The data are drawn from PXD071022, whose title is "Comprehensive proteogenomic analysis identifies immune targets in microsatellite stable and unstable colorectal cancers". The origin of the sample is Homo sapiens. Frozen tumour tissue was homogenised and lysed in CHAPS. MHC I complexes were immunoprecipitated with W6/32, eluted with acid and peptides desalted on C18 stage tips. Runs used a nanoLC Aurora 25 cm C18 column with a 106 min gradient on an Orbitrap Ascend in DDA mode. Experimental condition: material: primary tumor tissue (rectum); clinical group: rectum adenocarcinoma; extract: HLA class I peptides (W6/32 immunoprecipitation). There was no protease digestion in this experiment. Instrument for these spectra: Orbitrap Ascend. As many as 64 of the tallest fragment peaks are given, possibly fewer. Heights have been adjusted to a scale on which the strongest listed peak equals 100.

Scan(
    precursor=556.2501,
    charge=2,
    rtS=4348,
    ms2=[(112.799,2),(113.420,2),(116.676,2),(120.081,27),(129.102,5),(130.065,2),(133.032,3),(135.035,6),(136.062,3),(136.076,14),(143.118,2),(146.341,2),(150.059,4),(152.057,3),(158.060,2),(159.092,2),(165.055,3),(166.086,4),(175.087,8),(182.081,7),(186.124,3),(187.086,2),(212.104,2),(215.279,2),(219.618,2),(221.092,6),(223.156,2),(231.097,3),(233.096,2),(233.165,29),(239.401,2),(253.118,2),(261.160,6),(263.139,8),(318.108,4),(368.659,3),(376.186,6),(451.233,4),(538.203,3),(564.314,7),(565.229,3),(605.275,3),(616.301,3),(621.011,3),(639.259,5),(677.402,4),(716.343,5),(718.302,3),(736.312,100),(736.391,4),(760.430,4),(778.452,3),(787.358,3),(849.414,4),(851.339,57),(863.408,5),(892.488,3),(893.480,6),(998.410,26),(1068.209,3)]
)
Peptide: IFDPTRECM
Confidence: firm, 99%
PTMs: none
Theoretical neutral mass: 1110.4838 Da
Protein: Transcription factor E2F4 (E2F4, Q16254)
Protein positions: 355-363
Organism: Homo sapiens
Fragment ions: 120.081 imm. F; 150.059 y1+; 233.165 a2+; 261.160 b2+; 368.659 y6++; 376.186 b3+; 639.259 y5+; 718.302 y6-H2O+; 736.312 y6+; 851.339 y7+; 998.410 y8+